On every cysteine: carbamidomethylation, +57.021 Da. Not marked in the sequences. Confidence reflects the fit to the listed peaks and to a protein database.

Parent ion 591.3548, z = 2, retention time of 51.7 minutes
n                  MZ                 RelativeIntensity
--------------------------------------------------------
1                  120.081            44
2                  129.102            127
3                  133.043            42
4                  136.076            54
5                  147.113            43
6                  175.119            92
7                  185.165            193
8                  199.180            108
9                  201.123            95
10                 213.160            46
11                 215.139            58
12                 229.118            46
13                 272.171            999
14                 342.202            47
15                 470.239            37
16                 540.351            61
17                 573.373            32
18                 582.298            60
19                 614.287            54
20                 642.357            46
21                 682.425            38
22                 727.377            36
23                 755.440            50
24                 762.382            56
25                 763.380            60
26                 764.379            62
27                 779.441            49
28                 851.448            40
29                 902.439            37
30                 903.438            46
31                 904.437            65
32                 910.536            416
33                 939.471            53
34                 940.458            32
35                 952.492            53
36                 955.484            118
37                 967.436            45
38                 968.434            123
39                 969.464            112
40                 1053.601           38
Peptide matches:
1) KGQLIAAIDPR (firm, 99%)
PTMs: none
Precursor error: +1.9 ppm
Cleavages seen: 6 of 10
Neutral mass: 1180.695 Da
Order not shown by the fragments: G2-L4, I8-D9
Ions assigned: 175.12 = y1 | 201.12 = internal ID-CO | 229.12 = internal ID | 272.17 = y2 | 540.35 = b5 | 642.36 = y6 | 682.43 = b7 | 755.44 = y7 | 910.54 = b9 | 1053.60 = y10

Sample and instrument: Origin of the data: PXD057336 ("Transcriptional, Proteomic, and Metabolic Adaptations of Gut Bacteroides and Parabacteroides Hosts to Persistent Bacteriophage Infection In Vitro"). The protease used was trypsin. Fragmentation by HCD; spectra measured on Orbitrap Exploris 480.